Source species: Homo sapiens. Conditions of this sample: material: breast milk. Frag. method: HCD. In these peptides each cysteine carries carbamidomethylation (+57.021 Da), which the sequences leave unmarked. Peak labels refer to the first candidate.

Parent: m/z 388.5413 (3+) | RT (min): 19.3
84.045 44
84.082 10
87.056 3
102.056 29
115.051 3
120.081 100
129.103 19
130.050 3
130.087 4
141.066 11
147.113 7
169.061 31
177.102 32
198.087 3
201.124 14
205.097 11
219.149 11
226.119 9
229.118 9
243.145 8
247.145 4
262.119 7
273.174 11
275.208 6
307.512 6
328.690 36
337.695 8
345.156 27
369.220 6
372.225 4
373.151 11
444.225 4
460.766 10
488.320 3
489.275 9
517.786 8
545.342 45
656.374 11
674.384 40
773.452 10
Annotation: 84.045 is Imm-E-H2O | 84.082 is Imm-K-NH3 | 87.056 is Imm-N | 102.056 is a1 | 115.051 is internal GG | 120.081 is Imm-F | 129.103 is y1-H2O | 130.087 is y1-NH3 | 147.113 is y1 | 169.061 is b2-H2O | 177.102 is internal GF-CO | 201.124 is internal VE-CO | 205.097 is internal GF | 219.149 is internal FV-CO | 229.118 is internal VE | 243.145 is internal NK | 247.145 is internal FV | 262.119 is internal GGF | 273.174 is y5²⁺ | 275.208 is y2 | 307.512 is y8³⁺ | 328.690 is y6-H2O²⁺ | 337.695 is y6²⁺ | 372.225 is y3-NH3 | 373.151 is b4-H2O | 460.766 is y8²⁺ | 488.320 is y4 | 489.275 is y9²⁺ | 517.786 is y10²⁺ | 545.342 is y5 | 656.374 is y6-H2O | 674.384 is y6 | 773.452 is y7
Interpretation: EGGFVEGVNKK
Probability: 0.99
PTMs: none | Formula: C51H82N14O17 | Matched intensity: 90% | Protein: Bile salt-activated lipase (CEL, P19835) | Protein positions: 29-39